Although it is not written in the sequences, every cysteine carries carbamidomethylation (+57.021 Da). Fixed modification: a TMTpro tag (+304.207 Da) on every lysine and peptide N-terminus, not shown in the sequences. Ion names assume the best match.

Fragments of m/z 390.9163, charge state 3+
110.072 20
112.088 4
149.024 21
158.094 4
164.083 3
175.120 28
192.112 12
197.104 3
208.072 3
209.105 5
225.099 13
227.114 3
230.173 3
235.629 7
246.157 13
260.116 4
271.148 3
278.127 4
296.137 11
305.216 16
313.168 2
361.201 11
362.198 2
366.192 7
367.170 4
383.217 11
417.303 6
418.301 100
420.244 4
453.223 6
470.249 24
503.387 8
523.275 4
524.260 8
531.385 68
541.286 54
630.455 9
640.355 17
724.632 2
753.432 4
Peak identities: 175.120 (y1); 246.157 (y2); 383.217 (y3); 192.112 (y3++); 470.249 (y4); 235.629 (y4++); 541.286 (y5); 271.148 (y5++); 640.355 (y6); 418.301 (b1); 531.385 (b2); 630.455 (b3); 158.094 (y1-NH3); 366.192 (y3-NH3); 453.223 (y4-NH3); 227.114 (y4-NH3++); 523.275 (y5-H2O); 524.260 (y5-NH3); 503.387 (a2); 197.104 (int SH-CO); 209.105 (int HA); 225.099 (int SH); 278.127 (int ASH-H2O); 296.137 (int ASH); 110.072 (imm(H)); 112.088 (imm(R-NH3)); 305.216 (whole tag)
Sequences that fit: {"LLVASHAR": "very high"}
Mods: only the fixed ones
Elemental formula: C46[13C]7H92N14[15N]2O13
Calculated mass: 1169.7205 Da
Mass error: +5.6 ppm
Explained intensity: 87%
Bonds covered: 7 of 7
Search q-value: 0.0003
Protein: E3 ubiquitin-protein ligase UBR4 (Ubr4, A2AN08)
Precursor neutral mass: 1169.727 Da

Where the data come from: The analysed material came from Mus musculus. Conditions of this sample: material: medial prefrontal cortex. Proteolysis was carried out with trypsin. Acquisition instrument: Orbitrap Fusion Lumos.